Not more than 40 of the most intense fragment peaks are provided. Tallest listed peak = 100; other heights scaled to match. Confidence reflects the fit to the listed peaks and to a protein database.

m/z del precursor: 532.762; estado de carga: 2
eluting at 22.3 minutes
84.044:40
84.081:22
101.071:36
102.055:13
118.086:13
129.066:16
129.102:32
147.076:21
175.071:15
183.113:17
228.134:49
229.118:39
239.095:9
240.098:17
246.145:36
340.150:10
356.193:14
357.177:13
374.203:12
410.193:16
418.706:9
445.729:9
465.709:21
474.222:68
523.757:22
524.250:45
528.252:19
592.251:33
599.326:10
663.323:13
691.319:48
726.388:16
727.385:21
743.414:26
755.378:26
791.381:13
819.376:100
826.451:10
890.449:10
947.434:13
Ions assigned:
| m/z | ion |
|---|---|
| 118.086 | y1 |
| 246.145 | y2 |
| 374.203 | y3 |
| 743.414 | y6 |
| 890.449 | y7 |
| 445.729 | y7++ |
| 175.071 | b2 |
| 592.251 | b5 |
| 691.319 | b6 |
| 819.376 | b7 |
| 410.193 | b7++ |
| 947.434 | b8 |
| 474.222 | b8++ |
| 228.134 | y2-H2O |
| 229.118 | y2-NH3 |
| 356.193 | y3-H2O |
| 357.177 | y3-NH3 |
| 726.388 | y6-NH3 |
| 826.451 | y7-CH4SO |
| 528.252 | b5-CH4SO |
| 755.378 | b7-CH4SO |
| 465.709 | b8-NH3++ |
| 147.076 | a2 |
| 663.323 | a6 |
| 791.381 | a7 |
| 523.757 | p-H2O++ |
| 524.250 | p-NH3++ |
| 84.044 | immonium Q-NH3 |
| 101.071 | immonium Q |
Sequences that fit:
  SSM(+15.99)NRVQQV, very high
Mods: oxidation on M3
Chemical formula: C41H73N15O16S
Bonds covered: 6 of 8
Protein match: Putative E3 ubiquitin-protein ligase UBR7 (UBR7, Q8N806)
Position in protein: 362-370
Taxon: Homo sapiens
Neutral mass: 1063.509 Da
Order taken from the database: N4-R5

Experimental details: Sampled organism(s): Homo sapiens. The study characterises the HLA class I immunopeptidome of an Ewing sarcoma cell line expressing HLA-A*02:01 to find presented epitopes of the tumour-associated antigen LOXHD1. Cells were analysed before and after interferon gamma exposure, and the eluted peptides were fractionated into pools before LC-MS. The sample: run type: fraction series; strain: SK-N-MC expressing HLA-A*02:01; material: cells; health: Ewing sarcoma; treatment: interferon gamma; dose: 100 IU/mL; time: 24 h; extract: HLA class I peptides (bb7.2 immunoprecipitation); fraction: 10. There was no protease digestion in this experiment. Run on Orbitrap Fusion, fragmented with HCD.